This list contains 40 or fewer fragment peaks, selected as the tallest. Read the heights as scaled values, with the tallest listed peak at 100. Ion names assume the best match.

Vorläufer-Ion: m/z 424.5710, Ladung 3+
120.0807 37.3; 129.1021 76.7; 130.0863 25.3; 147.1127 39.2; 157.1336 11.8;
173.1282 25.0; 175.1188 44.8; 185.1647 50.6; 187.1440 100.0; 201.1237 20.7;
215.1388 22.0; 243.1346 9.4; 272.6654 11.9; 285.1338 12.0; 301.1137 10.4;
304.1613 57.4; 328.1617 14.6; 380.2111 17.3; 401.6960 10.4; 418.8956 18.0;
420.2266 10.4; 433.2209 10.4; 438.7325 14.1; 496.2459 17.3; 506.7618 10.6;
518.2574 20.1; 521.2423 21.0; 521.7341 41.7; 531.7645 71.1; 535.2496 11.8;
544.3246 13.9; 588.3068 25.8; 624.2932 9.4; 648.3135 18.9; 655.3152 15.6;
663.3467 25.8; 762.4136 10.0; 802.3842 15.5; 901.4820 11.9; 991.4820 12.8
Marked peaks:
147.1127,y1 +K
544.3246,y4 +HFL
272.6654,y4^2
901.4820,y7 +EEV
433.2209,b7^2
506.7618,b8^2 +F
129.1021,y1-H2O
130.0863,y1-NH3
418.8956,precursor-NH3^3
120.0807,immonium F
Candidates, best first:
1) KLEEEVHFLK (0.99)
Chemical formula: C59H94N14O17
Share of listed intensity explained: 25%
Bonds covered: 5 of 9
Source protein: C-type lectin domain-containing protein (LOC127366840, A0A8C4DX03)
Position in protein: 33-42
Residues whose order the peaks leave open: K1-E3, E4-V6

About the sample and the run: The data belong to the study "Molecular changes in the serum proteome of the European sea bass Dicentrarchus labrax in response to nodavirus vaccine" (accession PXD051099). The sample under study is from Dicentrarchus labrax. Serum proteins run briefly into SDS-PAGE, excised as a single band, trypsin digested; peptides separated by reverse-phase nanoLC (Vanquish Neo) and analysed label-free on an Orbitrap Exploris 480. The sample: material: blood serum. Cleavage enzyme: trypsin. Analysis was carried out on Orbitrap Exploris 480.